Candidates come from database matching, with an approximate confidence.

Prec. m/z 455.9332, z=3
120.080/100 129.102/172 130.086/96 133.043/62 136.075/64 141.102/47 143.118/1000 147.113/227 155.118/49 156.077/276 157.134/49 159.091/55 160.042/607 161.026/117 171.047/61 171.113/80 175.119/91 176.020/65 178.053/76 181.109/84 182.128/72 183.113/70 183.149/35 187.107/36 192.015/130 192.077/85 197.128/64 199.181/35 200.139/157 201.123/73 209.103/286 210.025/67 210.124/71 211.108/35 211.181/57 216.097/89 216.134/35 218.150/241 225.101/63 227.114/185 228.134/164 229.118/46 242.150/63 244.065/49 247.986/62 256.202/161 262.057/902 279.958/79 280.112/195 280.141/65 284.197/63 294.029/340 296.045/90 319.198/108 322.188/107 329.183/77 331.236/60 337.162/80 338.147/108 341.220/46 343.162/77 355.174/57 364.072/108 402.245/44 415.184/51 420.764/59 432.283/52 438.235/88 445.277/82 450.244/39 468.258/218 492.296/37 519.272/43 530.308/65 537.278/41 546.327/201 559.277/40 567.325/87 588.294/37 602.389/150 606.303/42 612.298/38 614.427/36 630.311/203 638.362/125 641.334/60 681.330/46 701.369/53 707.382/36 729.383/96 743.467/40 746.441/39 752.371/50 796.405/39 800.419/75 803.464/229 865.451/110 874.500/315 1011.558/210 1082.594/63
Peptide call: [+57.0215]-LIAHAGSLTNLAK
How sure: 0.85
Calculated mass: 1364.7776 Da | Precursor error: +0.1 ppm | Share of listed intensity explained: 34% | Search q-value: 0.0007 | Source protein: Nucleolar protein 56 (Nop56, Q9D6Z1) | Protein positions: 308-320 | Protein's organism: Mus musculus | Order not shown by the fragments: none
Matched peaks: 129.102 y1-H2O, 130.086 y1-NH3, 143.118 a1, 147.113 y1, 171.113 b1, 200.139 y2-H2O, 201.123 y2-NH3, 216.097 int(AGS), 218.150 y2, 256.202 a2, 280.141 int(AHA), 284.197 b2, 322.188 int(IAH), 329.183 int(LTN), 331.236 y3, 337.162 int(AHAG), 445.277 y4, 492.296 b4, 546.327 y5, 707.382 b7, 746.441 y7, 803.464 y8, 874.500 y9, 1011.558 y10, 1082.594 y11

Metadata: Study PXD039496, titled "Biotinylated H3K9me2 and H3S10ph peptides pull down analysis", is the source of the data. Sample source (organism): Mus musculus. Conditions of this sample: strain: EGFP-SSC cell line; material: spermatogonial stem cell lysate; treatment: H3K9me2 peptide bait; time: 48 h differentiation co-culture; extract: biotin-streptavidin peptide pull-down, on-bead digest. The peptides result from digestion with trypsin. Acquisition was done on Orbitrap Fusion Lumos. Where isotope peaks gave a fragment's charge, it was converted to its singly charged m/z.